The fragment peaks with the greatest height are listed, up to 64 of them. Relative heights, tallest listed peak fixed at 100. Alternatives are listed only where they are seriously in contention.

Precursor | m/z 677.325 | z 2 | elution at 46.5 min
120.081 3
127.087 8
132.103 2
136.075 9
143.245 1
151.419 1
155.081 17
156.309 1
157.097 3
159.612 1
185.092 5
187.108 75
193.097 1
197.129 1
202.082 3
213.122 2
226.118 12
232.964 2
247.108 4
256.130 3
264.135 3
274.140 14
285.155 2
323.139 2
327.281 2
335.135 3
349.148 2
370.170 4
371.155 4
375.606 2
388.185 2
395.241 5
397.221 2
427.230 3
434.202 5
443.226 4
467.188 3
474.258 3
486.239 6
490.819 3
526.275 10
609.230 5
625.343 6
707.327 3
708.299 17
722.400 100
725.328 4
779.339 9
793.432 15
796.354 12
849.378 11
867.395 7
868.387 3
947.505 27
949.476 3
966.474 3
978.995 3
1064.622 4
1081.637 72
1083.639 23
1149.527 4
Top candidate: QYGYNVAAVNSPA
Confidence: 99%
Mods: none; Formula: C60H88N16O20; Matched intensity: 35%; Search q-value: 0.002; Source protein: Solute carrier family 2, facilitated glucose transporter member 5 (SLC2A5, P22732); Location: 31-43; Organism: Homo sapiens; Measured neutral mass: 1352.635 Da; Order taken from the database: Q1-G3, Y4-V6, P12-A13
Assignments: y2 187.108, y3 274.140, y4 388.185, b3 349.148, b6 725.328, b7 796.354, b8 867.395, b9 966.474, y3-H2O 256.130, y4-H2O 370.170, y4-NH3 371.155, b5-NH3 609.230, b6-H2O 707.327, b6-NH3 708.299, b7-NH3 779.339, b8-H2O 849.378, b11-H2O 1149.527, a2 264.135, internal-NVA 285.155, internal-GYN 335.135, internal-GYNV 434.202, imm. Y 136.075

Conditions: The sample was sourced from Homo sapiens. Cryomilled cell lysis, HLA-I immunoaffinity purification with W6/32, acid elution, RP-HPLC fractionation pooled into 9 pools, iRT peptides spiked; DDA LC-MS/MS on Q Exactive Plus. The sample: strain: C1R.B*07:02; material: B-lymphoblastoid cells; genotype: transfected with HLA-B*07:02; treatment: uninfected; extract: HLA class I peptides immunopurified with W6/32 antibody; fraction: pool 2. There was no protease digestion in this experiment.